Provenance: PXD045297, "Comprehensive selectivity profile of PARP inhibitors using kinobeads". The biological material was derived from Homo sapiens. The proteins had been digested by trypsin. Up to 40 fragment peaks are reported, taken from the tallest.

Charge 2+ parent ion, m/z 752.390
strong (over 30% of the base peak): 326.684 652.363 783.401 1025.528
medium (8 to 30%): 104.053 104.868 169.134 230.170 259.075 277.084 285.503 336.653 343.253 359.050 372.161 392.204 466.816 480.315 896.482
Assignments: {"M immonium": 104.05, "tag ion": 230.17, "int(EM(+15.99)-H2O)": 259.08, "int(EM(+15.99))": 277.08, "b1": 343.25, "b5²⁺": 392.20, "b2": 480.32, "b4": 652.36, "b5": 783.40, "b6": 896.48, "b7": 1025.53}
Peptide: (+229.16)-LHGDMLEM(+15.99)ILS
Estimated probability: 99%
Alternatives: n/a
Modifications: a TMT 6/10/11-plex tag on the N-terminus and oxidation on M8; Calculated mass: 1502.7676 Da; Measured neutral mass: 1502.765 Da; Termini: one end was not made by the enzyme; Order not fixed by the main ion series: G3-D4, M8-S11